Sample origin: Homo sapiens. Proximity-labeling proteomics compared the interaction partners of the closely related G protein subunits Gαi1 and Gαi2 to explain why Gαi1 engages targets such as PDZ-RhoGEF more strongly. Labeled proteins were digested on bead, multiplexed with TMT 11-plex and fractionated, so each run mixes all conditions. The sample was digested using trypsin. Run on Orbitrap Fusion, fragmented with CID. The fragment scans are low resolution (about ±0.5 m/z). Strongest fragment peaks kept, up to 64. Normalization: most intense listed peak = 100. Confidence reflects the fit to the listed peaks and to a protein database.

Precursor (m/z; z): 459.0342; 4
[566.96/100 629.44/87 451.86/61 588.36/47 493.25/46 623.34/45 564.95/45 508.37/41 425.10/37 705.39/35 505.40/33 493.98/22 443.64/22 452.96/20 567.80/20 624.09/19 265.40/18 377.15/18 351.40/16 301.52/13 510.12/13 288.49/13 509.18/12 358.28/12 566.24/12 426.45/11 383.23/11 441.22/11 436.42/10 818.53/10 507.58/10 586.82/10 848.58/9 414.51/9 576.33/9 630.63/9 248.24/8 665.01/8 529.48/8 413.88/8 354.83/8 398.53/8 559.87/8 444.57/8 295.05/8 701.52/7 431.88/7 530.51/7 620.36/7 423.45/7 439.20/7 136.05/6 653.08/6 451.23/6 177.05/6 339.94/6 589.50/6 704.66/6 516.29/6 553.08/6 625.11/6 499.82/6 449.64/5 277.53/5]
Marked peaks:
588.36,y4+
701.52,y5+
351.40,y5++
848.58,y6+
510.12,y8++
566.24,y9++
493.25,b5++
623.34,b7++
705.39,b8++
425.10,y3+ or y6++
136.05,imm(Y)
589.50,y4+ M+1
Ranked matches:
#1 [TMT6plex]-K[TMT6plex]DLAVFLYHLR: 99%
Explained intensity: 25%
Cleavages seen: 6 of 10
From protein: Solute carrier family 12 member 4 (SLC12A4, Q9UP95)
Position in protein: 893-903